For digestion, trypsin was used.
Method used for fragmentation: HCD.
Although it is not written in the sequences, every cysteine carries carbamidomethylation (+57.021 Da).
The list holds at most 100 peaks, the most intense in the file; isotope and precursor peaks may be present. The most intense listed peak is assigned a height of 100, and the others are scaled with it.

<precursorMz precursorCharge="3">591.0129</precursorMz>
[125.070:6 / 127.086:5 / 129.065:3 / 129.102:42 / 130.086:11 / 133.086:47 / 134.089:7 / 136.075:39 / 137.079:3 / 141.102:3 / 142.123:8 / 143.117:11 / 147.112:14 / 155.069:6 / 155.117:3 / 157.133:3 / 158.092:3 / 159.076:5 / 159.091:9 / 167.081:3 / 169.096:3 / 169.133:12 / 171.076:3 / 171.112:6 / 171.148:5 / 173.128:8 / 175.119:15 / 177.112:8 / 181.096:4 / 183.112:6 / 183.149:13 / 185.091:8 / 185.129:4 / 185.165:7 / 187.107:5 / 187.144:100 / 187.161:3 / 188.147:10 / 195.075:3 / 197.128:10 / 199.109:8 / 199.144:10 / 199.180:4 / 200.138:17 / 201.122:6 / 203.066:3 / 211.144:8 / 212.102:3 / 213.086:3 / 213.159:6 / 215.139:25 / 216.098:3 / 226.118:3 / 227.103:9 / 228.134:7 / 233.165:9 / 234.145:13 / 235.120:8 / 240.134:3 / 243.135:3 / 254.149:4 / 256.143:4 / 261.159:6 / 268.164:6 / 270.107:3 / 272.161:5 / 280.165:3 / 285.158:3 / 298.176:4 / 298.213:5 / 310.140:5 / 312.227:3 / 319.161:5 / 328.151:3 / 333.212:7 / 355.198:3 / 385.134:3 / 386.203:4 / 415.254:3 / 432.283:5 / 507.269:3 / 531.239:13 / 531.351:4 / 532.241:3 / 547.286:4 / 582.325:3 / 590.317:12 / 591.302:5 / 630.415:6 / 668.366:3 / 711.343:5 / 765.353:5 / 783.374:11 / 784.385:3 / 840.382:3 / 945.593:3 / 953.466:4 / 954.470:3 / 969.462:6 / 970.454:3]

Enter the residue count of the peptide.
It contains 17 residues.

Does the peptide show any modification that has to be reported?
No, there is none to report.

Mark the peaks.
147.11 y1 | 234.15 y2 | 333.21 y3 | 432.28 y4 | 531.35 y5 | 630.42 y6 | 945.59 y9 | 215.14 b2 | 129.10 y1-H2O | 130.09 y1-NH3 | 415.25 y4-NH3 | 197.13 b2-H2O | 298.18 b3-H2O | 355.20 b4-H2O | 582.33 b6-H2O | 187.14 a2 | 254.15 internal ITG-H2O | 272.16 internal ITG | 285.16 internal GLN | 298.21 internal VVV | 310.14 internal PET-H2O | 312.23 internal LVV | 328.15 internal PET | 386.20 internal TGLN | 188.15 a2 isotope

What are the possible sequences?
TITGLNPETTLVVVVSK
Match confidence: 0.99

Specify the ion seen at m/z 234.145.
m/z 234.145 is assigned as y2, that is, the last 2 residues (SK), charge 1+.

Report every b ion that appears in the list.
b2.

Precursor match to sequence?
Calculation gives m/z 591.0119, hence an error of +1.7 ppm.